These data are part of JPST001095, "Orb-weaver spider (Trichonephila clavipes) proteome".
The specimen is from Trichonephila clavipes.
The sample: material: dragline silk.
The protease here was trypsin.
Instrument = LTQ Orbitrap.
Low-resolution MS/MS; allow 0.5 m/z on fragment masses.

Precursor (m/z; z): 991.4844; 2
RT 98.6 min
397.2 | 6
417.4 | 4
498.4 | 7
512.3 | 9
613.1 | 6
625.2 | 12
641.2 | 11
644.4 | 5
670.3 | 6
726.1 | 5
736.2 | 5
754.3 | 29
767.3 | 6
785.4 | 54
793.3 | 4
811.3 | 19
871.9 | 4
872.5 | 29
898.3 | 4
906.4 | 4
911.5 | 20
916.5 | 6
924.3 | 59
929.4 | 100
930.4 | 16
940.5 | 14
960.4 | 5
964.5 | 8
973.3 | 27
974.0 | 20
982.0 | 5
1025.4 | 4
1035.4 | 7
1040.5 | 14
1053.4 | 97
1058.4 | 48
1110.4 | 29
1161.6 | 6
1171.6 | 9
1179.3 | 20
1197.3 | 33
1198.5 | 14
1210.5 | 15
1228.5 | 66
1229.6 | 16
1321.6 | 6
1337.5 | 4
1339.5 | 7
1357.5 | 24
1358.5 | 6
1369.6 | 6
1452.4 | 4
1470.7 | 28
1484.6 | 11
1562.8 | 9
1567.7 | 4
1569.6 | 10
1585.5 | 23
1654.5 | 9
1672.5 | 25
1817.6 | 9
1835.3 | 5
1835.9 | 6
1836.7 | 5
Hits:
1) IADIVIEGLEGSDGDTSYK: 0.99
Calculated monoisotopic mass: 1980.9528 Da | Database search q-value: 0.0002 | Precursor neutral mass: 1980.954 Da | Order not shown by the fragments: I1-I4, D13-G14
Assigned peaks: 397.2 [y3]; 512.3 [b5]; 613.1 [y5]; 625.2 [b6]; 736.2 [b7-H2O]; 754.3 [b7]; 767.3 [y7-H2O]; 785.4 [y15++ or y7]; 793.3 [b8-H2O]; 811.3 [b8]; 906.4 [b9-H2O]; 924.3 [b9]; 929.4 [y9]; 930.4 [y9 iso1]; 1025.4 [a10]; 1035.4 [b10-H2O]; 1053.4 [b10]; 1058.4 [y10]; 1110.4 [b11]; 1171.6 [y11]; 1179.3 [b12-H2O]; 1197.3 [b12]; 1198.5 [b12 iso1]; 1228.5 [y12]; 1229.6 [y12 iso1]; 1339.5 [y13-H2O]; 1357.5 [y13]; 1358.5 [y13 iso1]; 1369.6 [b14]; 1452.4 [y14-H2O]; 1470.7 [y14]; 1484.6 [b15]; 1567.7 [b16-H2O]; 1569.6 [y15]; 1585.5 [b16]; 1654.5 [b17-H2O]; 1672.5 [b17]; 1817.6 [b18-H2O]; 1835.9 [b18]; 1836.7 [b18 iso1]